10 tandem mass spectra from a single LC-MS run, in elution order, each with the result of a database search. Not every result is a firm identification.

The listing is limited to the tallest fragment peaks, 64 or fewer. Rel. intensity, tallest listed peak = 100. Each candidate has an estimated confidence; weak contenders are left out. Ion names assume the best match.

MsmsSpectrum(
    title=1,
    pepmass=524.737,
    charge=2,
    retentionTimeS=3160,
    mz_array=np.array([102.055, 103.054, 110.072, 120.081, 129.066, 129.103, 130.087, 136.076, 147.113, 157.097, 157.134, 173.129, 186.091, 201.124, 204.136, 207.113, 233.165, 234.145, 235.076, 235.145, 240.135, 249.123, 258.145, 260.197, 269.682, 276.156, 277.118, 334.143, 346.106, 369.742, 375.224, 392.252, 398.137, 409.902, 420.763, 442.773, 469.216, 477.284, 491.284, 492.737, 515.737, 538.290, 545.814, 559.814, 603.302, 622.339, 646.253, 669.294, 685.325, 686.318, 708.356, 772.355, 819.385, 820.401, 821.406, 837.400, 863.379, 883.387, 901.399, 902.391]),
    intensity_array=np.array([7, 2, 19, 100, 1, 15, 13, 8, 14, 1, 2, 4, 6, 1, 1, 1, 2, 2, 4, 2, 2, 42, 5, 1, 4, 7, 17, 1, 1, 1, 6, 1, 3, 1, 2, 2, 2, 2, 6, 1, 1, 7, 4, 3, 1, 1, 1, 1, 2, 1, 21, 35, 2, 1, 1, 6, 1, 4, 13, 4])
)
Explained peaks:
- 147.113: y1 +K
- 276.156: y2 +E
- 375.224: y3 +V
- 538.290: y4 +Y
- 685.325: y5 +M(+15.99)
- 772.355: y6 +S
- 901.399: y7 +E
- 277.118: b2 +FE
- 129.103: y1-H2O
- 130.087: y1-NH3
- 258.145: y2-H2O
- 708.356: y6-CH4SO
- 837.400: y7-CH4SO
- 883.387: y7-H2O
- 249.123: a2
- 492.737: p-CH4SO^2
- 515.737: p-H2O^2
- 235.076: int. SM(+15.99)
- 398.137: int. SM(+15.99)Y
- 102.055: imm E
- 120.081: imm F
- 136.076: imm Y
First choice: FESM(+15.99)YVEK
ID confidence: 99%
Matched intensity: 78%
Residues the ladder does not order: none

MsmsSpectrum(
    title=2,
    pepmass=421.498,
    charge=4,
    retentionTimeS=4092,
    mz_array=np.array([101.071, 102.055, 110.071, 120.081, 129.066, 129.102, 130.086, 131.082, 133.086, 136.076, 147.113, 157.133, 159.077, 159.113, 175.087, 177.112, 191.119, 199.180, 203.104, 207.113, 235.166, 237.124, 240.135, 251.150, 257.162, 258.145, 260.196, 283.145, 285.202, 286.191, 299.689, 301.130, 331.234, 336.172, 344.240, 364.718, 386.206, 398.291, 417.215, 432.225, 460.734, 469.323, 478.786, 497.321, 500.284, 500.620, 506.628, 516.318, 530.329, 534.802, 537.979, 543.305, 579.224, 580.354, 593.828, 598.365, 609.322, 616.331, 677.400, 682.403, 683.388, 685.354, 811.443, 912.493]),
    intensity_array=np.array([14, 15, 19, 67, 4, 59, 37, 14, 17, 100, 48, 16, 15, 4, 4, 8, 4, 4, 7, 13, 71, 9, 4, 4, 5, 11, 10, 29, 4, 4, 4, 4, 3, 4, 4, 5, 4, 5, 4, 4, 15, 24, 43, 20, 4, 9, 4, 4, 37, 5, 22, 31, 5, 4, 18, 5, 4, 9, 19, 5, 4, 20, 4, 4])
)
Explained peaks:
- 147.113: y1 +K
- 516.318: y4 +LQQ
- 478.786: y8^2
- 543.305: y9^2 +E
- 593.828: y10^2 +T
- 500.284: y13^3 +RGV
- 537.979: y14^3 +L
- 497.321: b5
- 598.365: b6 +T
- 299.689: b6^2
- 129.102: y1-H2O
- 130.086: y1-NH3
- 257.162: y2-H2O
- 258.145: y2-NH3
- 386.206: y3-NH3
- 534.802: y9-NH3^2
- 191.119: b4-NH3^2
- 580.354: b6-H2O
- 157.133: a2
- 469.323: a5
- 101.071: imm Q
- 102.055: imm E
First choice: ALRGVTEGNRLLQQK
ID confidence: 99%
Matched intensity: 40%
Residues the ladder does not order: R3-V5, G8-L11, L12-Q14

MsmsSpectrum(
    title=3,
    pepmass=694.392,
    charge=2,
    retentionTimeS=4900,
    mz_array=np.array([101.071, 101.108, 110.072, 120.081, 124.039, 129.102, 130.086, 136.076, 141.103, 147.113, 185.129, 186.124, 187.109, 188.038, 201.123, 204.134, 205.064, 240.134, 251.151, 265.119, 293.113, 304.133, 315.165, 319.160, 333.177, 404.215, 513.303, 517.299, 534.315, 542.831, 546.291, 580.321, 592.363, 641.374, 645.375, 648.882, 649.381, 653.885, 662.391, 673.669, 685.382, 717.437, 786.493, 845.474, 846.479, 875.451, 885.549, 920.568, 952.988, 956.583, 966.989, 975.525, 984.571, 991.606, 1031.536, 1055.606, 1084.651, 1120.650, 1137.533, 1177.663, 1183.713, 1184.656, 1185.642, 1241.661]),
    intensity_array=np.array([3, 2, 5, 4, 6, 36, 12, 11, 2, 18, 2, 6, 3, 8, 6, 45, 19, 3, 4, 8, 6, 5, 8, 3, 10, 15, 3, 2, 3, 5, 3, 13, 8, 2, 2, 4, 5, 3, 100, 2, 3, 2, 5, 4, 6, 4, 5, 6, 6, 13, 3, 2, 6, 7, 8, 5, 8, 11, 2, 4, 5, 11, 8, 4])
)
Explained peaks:
- 147.113: y1 +K
- 204.134: y2 +G
- 333.177: y3 +E
- 404.215: y4 +A
- 517.299: y5 +I
- 786.493: y7 +RL
- 885.549: y8 +V
- 956.583: y9 +A
- 1084.651: y10 +Q
- 542.831: y10^2
- 1183.713: y11 +V
- 592.363: y11^2
- 205.064: b2 +GM(+15.99)
- 304.133: b3 +V
- 984.571: b9
- 1055.606: b10 +A
- 1184.656: b11 +E
- 1241.661: b12 +G
- 129.102: y1-H2O
- 130.086: y1-NH3
- 186.124: y2-H2O
- 187.109: y2-NH3
- 315.165: y3-H2O
- 534.315: y10-NH3^2
- 240.134: b3-CH4SO
- 920.568: b9-CH4SO
- 991.606: b10-CH4SO
- 1120.650: b11-CH4SO
- 1177.663: b12-CH4SO
- 662.391: p-CH4SO^2
- 685.382: p-H2O^2
- 185.129: int. IA
- 101.071: imm Q
- 101.108: imm K
First choice: GM(+15.99)VQAVRLIAEGK
ID confidence: 99%
Matched intensity: 73%
Residues the ladder does not order: G1-M2, R7-L8

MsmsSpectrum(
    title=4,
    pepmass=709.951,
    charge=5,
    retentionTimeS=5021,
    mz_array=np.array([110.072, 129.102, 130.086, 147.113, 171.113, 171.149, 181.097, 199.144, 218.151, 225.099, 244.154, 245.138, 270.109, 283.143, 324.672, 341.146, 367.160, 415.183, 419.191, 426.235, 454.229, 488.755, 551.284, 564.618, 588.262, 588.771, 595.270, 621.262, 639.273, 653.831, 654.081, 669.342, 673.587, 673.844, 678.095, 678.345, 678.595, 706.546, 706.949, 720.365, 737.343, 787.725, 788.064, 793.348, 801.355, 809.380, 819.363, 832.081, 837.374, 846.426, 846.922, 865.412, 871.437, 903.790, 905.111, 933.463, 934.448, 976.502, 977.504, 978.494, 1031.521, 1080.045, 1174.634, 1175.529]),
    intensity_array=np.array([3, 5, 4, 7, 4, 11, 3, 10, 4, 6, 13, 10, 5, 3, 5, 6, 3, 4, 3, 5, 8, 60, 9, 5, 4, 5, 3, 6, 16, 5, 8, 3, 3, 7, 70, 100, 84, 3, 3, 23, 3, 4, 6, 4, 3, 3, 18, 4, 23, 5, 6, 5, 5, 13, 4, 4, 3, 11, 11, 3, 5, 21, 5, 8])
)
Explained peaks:
- 147.113: y1 +K
- 218.151: y2 +A
- 846.426: y15^2
- 564.618: y15^3
- 933.463: y17^2 +SS
- 1031.521: y19^2 +PV
- 1080.045: y20^2 +P
- 720.365: y20^3
- 871.437: y25^3
- 903.790: y26^3 +P
- 225.099: b2 +HS
- 639.273: b6
- 837.374: b8 +PT
- 419.191: b8^2
- 129.102: y1-H2O
- 130.086: y1-NH3
- 621.262: b6-H2O
- 819.363: b8-H2O
- 809.380: a8
- 706.546: p-NH3^5
- 270.109: int. PGD
- 341.146: int. PGDA
- 367.160: int. PPGD
- 415.183: int. PTSE
- 454.229: int. PGDAL
- 551.284: int. PPGDAL
- 110.072: imm H
- 846.922: y15^2 iso1
First choice: HSPTSEPTPPGDALPPVSSPHTHRGYQPTPAMAK
ID confidence: 90%
Matched intensity: 31%
Residues the ladder does not order: H1-S2, P3-E6, P7-T8, P10-L14, P16-V17, P20-M32

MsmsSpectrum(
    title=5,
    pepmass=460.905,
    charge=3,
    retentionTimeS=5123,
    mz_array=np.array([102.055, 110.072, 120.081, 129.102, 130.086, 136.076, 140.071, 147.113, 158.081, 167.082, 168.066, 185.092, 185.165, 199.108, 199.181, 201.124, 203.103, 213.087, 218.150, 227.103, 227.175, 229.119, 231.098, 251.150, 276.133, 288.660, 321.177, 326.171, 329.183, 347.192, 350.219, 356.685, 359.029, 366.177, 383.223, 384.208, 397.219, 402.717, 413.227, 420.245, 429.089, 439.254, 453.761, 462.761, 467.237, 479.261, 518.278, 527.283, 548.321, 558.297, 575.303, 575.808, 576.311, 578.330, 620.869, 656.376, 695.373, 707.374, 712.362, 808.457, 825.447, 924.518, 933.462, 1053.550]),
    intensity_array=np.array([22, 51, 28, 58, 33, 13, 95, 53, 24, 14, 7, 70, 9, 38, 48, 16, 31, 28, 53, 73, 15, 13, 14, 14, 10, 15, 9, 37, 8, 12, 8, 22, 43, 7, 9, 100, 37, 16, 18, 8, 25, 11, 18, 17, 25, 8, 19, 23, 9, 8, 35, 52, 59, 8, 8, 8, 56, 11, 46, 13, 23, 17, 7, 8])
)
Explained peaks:
- 147.113: y1 +K
- 218.150: y2 +A
- 347.192: y3 +E
- 575.303: y5 +LD
- 712.362: y6 +H
- 356.685: y6^2
- 825.447: y7 +L
- 413.227: y7^2
- 924.518: y8 +V
- 462.761: y8^2
- 1053.550: y9 +E
- 527.283: y9^2
- 575.808: y10^2 +P
- 384.208: y10^3
- 231.098: b2 +ET
- 129.102: y1-H2O
- 130.086: y1-NH3
- 201.124: y2-NH3
- 329.183: y3-H2O
- 453.761: y8-H2O^2
- 518.278: y9-H2O^2
- 213.087: b2-H2O
- 102.055: a1
- 203.103: a2
- 326.171: int. PEV
- 350.219: int. VLH
- 366.177: int. HLD
- 439.254: int. PEVL
- 479.261: int. EVLH
- 576.311: int. PEVLH
- 110.072: imm H
First choice: ETPEVLHLDEAK
ID confidence: 99%
Matched intensity: 54%
Residues the ladder does not order: E1-T2, L8-D9

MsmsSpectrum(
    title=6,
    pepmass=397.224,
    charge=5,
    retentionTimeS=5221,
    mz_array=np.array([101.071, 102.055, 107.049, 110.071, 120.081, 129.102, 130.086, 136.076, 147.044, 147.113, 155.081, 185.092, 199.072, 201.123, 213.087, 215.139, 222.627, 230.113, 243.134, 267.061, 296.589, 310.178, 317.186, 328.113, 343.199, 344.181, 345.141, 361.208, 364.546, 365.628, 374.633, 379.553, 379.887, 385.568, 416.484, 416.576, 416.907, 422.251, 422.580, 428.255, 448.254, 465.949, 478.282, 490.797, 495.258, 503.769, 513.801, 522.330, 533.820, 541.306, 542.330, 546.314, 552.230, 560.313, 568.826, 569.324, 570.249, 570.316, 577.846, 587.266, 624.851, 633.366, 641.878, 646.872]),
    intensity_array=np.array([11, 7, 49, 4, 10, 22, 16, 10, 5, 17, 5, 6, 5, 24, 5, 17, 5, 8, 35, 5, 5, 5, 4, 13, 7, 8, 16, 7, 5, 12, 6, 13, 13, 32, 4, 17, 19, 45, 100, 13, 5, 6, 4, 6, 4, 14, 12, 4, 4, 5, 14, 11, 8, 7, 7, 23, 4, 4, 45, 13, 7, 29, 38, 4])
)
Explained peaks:
- 147.113: y1 +K
- 542.330: y8^2
- 577.846: y9^2 +A
- 385.568: y9^3
- 641.878: y10^2 +Q
- 428.255: y10^3
- 465.949: y11^3 +I
- 243.134: b2 +IE
- 344.181: b3 +T
- 587.266: b5 +QD
- 129.102: y1-H2O
- 130.086: y1-NH3
- 533.820: y8-NH3^2
- 633.366: y10-NH3^2
- 215.139: a2
- 345.141: int. TQD
- 101.071: imm Q
- 102.055: imm E
- 110.071: imm H
- 120.081: imm F
First choice: IETQDIQALRFHRNLK
ID confidence: 90%
Matched intensity: 40%
Residues the ladder does not order: I1-E2, Q4-D5, L9-L15

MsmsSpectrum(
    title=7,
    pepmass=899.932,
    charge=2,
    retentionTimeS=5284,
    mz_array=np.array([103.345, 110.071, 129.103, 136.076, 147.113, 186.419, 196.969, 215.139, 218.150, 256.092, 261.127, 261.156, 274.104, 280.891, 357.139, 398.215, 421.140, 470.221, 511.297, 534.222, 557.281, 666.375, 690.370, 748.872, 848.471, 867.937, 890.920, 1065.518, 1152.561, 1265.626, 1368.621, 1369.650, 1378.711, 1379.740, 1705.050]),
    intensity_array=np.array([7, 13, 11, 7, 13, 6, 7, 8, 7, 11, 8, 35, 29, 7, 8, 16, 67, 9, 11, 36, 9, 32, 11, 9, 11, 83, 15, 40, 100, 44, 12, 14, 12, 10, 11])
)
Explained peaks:
- 147.113: y1 +K
- 261.156: y2 +N
- 398.215: y3 +H
- 511.297: y4 +L
- 848.471: y7 +SHL
- 1065.518: y9 +GC(+57.02)
- 1152.561: y10 +S
- 1265.626: y11 +L
- 1378.711: y12 +L
- 274.104: b3 +DSA
- 421.140: b4 +M(+15.99)
- 534.222: b5 +L
- 129.103: y1-H2O
- 256.092: b3-H2O
- 357.139: b4-CH4SO
- 470.221: b5-CH4SO
- 867.937: p-CH4SO^2
- 890.920: p-H2O^2
- 261.127: int. M(+15.99)L
- 110.071: imm H
First choice: DSAM(+15.99)LLSGC(+57.02)SHLLHNK
ID confidence: 99%
Matched intensity: 78%
Residues the ladder does not order: D1-A3, G8-C9, S10-L12

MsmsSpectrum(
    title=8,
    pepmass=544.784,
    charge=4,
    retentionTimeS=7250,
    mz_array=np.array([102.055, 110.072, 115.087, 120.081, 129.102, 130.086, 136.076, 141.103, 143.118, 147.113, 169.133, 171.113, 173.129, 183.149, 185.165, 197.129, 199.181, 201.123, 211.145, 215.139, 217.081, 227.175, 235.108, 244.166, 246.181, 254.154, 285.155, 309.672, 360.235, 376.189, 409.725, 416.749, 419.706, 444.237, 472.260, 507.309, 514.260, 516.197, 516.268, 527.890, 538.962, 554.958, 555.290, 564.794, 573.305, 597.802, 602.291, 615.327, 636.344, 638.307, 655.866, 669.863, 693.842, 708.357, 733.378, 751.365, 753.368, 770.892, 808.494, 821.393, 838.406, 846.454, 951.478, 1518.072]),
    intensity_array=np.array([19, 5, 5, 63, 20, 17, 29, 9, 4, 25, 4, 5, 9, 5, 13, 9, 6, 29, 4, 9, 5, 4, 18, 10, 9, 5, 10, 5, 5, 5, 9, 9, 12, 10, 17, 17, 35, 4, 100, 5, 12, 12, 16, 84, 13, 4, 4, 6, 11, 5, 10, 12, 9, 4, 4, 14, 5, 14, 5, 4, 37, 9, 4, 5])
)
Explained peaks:
- 147.113: y1 +K
- 360.235: y3 +GR
- 507.309: y4 +F
- 254.154: y4^2
- 636.344: y5 +E
- 751.365: y6 +D
- 376.189: y6^2
- 838.406: y7 +S
- 419.706: y7^2
- 951.478: y8 +I
- 573.305: y10^2 +PP
- 554.958: y14^3
- 514.260: b4
- 516.268: b8^2
- 564.794: b9^2 +P
- 669.863: b11^2 +PI
- 770.892: b13^2 +SD
- 129.102: y1-H2O
- 130.086: y1-NH3
- 309.672: y5-H2O^2
- 173.129: int. IS-CO
- 183.149: int. PI-CO
- 201.123: int. IS
- 211.145: int. PI
- 102.055: imm E
- 120.081: imm F
- 555.290: y14^3 iso1
First choice: RLEDFRVDPPISDEFGRK
ID confidence: 99%
Matched intensity: 67%
Residues the ladder does not order: R1-D4, F5-D8, G16-R17

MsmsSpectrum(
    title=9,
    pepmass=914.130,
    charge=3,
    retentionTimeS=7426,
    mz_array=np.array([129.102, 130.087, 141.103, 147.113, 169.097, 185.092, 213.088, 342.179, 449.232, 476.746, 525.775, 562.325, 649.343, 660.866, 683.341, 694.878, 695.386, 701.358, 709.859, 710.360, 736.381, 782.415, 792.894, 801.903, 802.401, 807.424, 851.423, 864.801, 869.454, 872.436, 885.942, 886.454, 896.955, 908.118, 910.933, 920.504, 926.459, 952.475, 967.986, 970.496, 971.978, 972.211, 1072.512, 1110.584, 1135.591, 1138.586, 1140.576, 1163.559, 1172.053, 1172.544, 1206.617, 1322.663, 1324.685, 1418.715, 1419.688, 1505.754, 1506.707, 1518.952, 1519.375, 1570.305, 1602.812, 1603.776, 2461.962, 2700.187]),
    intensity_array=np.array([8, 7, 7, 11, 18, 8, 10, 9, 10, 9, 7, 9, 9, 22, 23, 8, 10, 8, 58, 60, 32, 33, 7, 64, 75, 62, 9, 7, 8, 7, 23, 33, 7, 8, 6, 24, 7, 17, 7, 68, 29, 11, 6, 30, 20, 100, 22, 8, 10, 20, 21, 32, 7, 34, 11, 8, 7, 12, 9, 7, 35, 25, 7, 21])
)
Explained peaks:
- 147.113: y1 +K
- 449.232: y4 +SSQ
- 562.325: y5 +L
- 649.343: y6 +S
- 736.381: y7 +S
- 807.424: y8 +A
- 920.504: y9 +L
- 1135.591: y11 +SQ
- 1206.617: y12 +A
- 1418.715: y14 +PD
- 709.859: y14^2
- 1505.754: y15 +S
- 1602.812: y16 +P
- 801.903: y16^2
- 885.942: y18^2 +PA
- 683.341: b6
- 342.179: b6^2
- 782.415: b7 +V
- 869.454: b8 +S
- 970.496: b9 +T
- 1138.586: b11 +PA
- 1322.663: b13 +PS
- 710.360: b14^2 +P
- 910.933: b18^2
- 129.102: y1-H2O
- 130.087: y1-NH3
- 792.894: y16-H2O^2
- 851.423: b8-H2O
- 952.475: b9-H2O
- 476.746: b9-H2O^2
- 701.358: b14-H2O^2
- 1110.584: a11
- 908.118: p-H2O^3
- 141.103: int. PA-CO
- 169.097: int. PA
- 185.092: int. PS
- 213.088: int. PN(+0.98)
- 802.401: y16^2 iso1
First choice: RTPN(+0.98)NVVSTPAPSPDASQLASSLSSQK
ID confidence: 60%
Could also be: RTPNN(+0.98)VVSTPAPSPDASQLASSLSSQK 40%

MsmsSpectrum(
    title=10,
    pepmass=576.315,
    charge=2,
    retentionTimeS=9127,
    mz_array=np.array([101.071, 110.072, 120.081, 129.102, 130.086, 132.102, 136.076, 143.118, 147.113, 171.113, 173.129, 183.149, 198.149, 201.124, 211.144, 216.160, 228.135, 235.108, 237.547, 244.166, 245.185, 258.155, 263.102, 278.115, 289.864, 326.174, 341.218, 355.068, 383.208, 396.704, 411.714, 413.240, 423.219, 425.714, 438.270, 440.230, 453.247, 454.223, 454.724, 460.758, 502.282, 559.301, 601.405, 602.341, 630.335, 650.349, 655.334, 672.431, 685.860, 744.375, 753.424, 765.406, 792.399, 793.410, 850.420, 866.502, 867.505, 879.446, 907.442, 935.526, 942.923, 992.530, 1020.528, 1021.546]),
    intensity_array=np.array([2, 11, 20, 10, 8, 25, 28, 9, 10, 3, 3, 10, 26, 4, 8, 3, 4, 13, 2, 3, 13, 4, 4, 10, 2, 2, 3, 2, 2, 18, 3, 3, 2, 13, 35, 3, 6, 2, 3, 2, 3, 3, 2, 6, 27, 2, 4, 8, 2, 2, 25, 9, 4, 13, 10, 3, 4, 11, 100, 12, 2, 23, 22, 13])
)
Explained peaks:
- 147.113: y1 +K
- 244.166: y2 +P
- 341.218: y3 +P
- 438.270: y4 +P
- 129.102: y1-H2O
- 130.086: y1-NH3
- 502.282: y10-NH3^2
First choice: MLGPESVPPPK
ID confidence: 90%
Matched intensity: 11%
Residues the ladder does not order: M1-V7

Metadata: Sampled organism(s): Homo sapiens. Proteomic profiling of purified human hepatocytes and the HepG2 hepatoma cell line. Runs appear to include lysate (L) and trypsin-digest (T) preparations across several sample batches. enzyme=trypsin. The data were collected using HCD fragmentation.